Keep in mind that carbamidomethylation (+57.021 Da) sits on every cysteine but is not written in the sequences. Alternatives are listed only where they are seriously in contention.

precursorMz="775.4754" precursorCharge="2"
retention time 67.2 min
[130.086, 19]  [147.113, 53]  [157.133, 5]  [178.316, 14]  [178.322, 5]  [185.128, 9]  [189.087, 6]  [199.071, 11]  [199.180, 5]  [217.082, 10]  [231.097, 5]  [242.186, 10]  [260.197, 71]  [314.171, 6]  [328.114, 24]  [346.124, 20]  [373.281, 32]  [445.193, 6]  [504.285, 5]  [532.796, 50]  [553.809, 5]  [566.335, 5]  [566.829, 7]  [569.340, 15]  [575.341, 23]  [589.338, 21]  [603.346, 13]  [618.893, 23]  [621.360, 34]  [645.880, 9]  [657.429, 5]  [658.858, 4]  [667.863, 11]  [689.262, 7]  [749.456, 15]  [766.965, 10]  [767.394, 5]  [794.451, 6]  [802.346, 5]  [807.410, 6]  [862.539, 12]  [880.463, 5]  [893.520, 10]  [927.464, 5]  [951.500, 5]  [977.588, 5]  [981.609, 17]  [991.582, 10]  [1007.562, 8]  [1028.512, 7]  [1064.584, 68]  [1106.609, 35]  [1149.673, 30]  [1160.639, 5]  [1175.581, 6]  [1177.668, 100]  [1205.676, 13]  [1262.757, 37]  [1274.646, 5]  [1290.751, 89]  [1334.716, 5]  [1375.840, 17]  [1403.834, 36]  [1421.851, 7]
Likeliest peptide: IAEVRPQVNGIILK
Estimated probability: 0.99
Other possibilities: none
Modifications: none; Formula: C70H124N20O19; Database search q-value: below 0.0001
Assigned peaks: 130.086 y_1-NH3; 147.113 y_1; 157.133 a_2; 185.128 b_2; 242.186 y_2-H2O; 260.197 y_2; 314.171 b_3; 373.281 y_3; 504.285 b_9++; 532.796 b_10++; 569.340 b_5; 589.338 b_11++; 618.893 y_11++; 645.880 b_12++; 657.429 y_6; 766.965 p-NH3++; 794.451 b_7; 893.520 b_8; 981.609 y_9; 1007.562 b_9; 1064.584 b_10; 1149.673 a_11; 1160.639 b_11-NH3; 1177.668 b_11; 1262.757 a_12; 1290.751 b_12; 1375.840 a_13; 1403.834 b_13

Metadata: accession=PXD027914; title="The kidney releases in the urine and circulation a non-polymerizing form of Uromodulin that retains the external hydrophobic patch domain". The sample: organism: Homo sapiens; method: Orbitrap Fusion Lumos, trypsin digest, EThcD. Enzymatic digestion was performed using trypsin. Fragmentation | HCD.